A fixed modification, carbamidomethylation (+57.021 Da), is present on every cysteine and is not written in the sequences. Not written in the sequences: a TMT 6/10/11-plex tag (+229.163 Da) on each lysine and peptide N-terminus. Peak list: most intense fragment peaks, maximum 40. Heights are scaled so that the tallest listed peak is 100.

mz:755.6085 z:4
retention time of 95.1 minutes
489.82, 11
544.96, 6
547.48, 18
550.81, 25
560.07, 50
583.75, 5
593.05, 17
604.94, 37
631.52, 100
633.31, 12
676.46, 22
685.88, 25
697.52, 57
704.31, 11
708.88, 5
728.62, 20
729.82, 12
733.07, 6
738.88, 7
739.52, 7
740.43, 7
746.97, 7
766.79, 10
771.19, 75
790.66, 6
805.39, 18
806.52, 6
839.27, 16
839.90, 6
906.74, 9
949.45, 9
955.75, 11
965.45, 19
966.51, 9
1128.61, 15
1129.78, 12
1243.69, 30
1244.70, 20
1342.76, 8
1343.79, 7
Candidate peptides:
1. FEKDDDANFHVDYCTACANLR: 99%
Modifications: only the fixed ones
Share of listed intensity explained: 69%
Bonds covered: 13 of 20
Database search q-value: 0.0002
Order not fixed by the main ion series: F1-D4, A7-N8, C17-L20
Ions assigned:
633.31 → y5
704.31 → y6
805.39 → y7
965.45 → y8
1128.61 → y9
906.74 → y15++
489.82 → b4++
547.48 → b5++
697.52 → b8++
771.19 → b9++
839.90 → b10++
560.07 → b10+++
593.05 → b11+++
631.52 → b12+++
685.88 → b13+++
949.45 → b20+++
604.94 → b6++ or y15+++
806.52 → y7 iso1
966.51 → y8 iso1
1129.78 → y9 iso1

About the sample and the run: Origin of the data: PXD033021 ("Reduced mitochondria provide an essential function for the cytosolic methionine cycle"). The biological source of the sample is Paratrimastix pyriformis. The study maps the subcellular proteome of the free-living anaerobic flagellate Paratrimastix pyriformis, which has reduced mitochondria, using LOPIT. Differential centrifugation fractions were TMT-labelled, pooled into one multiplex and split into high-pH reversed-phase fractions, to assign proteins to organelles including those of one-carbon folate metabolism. The sample: material: cells; tmt channels: differential centrifugation subcellular fractions (LOPIT). Proteolysis was carried out with trypsin. Instrument: Orbitrap Fusion, CID. Fragment masses are of low resolution, good to about 0.5 m/z.